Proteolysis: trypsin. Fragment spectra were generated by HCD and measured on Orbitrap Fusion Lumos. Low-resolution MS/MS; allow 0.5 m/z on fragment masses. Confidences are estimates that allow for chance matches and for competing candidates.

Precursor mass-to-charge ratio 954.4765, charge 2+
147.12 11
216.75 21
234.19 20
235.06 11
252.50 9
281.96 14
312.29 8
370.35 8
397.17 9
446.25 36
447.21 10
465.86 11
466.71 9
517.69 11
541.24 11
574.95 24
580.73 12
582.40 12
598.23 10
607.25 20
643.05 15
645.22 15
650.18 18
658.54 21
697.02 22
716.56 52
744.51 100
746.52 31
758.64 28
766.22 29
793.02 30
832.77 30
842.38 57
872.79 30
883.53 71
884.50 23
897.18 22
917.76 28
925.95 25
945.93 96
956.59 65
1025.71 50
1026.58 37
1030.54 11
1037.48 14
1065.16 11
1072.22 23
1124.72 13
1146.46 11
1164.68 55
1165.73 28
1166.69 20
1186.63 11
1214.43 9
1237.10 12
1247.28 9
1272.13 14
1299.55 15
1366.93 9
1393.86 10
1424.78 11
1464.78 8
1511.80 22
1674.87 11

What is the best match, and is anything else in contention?
RSSDQAVPAIPTSNSYSK (confidence 99%)

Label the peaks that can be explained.
y1 147.12 | y2 234.19 | y3 397.17 | b4 446.25 | b4 isotope 447.21 | y5 598.23 | a7 716.56 | b7 744.51 | y16 2+ 832.77 | y8 883.53 | y8 isotope 884.50 | precursor-H2O 2+ 945.93 | b10 1025.71 | b10 isotope 1026.58 | y11 1164.68 | y11 isotope 1165.73 | b14 1424.78 | b15 1511.80 | b16 1674.87